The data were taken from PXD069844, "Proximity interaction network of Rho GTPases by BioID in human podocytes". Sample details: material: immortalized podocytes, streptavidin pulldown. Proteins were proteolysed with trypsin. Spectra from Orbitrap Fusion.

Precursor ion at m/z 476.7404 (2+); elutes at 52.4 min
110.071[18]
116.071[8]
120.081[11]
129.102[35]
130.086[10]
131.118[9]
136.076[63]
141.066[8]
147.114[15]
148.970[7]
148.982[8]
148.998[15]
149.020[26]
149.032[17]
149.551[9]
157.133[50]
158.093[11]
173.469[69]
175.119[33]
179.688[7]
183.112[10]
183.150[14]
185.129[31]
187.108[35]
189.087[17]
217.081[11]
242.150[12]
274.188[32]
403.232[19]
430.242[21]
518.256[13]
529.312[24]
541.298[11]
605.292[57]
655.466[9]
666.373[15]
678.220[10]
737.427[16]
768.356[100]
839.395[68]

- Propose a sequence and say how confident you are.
  IAYSDEVR
Est. probability: 99%

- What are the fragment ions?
  y1 +R 175.119
y2 +V 274.188
y3 +E 403.232
y4 +D 518.256
y5 +S 605.292
y6 +Y 768.356
y7 +A 839.395
b2 +IA 185.129
y1-NH3 158.093
a2 157.133
Imm-Y 136.076

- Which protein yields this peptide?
  Vesicle transport through interaction with t-SNAREs homolog 1A (VTI1A, Q96AJ9), residues 93 to 100.

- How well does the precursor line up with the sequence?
  Error +0.1 ppm vs. calculated m/z 476.7404.